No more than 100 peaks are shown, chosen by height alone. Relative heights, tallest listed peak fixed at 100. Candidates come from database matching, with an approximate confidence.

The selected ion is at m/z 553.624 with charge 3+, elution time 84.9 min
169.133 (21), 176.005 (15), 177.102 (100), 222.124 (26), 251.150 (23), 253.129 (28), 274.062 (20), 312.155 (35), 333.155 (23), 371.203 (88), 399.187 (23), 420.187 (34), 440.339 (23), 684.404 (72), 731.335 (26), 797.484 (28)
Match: [+57.0215]-FQSPVDMLSILHSK
Chance of being right: 0.40
Measured neutral mass: 1657.850 Da
Assigned peaks: 177.102 a1, 251.150 int(LH), 312.155 int(PVD), 333.155 b2, 371.203 y3, 399.187 int(SPVD), 420.187 b3, 684.404 y6, 731.335 b6, 797.484 y7

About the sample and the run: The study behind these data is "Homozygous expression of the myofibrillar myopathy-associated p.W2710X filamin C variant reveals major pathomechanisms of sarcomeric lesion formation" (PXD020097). The sample was taken from Mus musculus. Enzyme used for proteolysis: trypsin. Analysis was carried out on Q Exactive.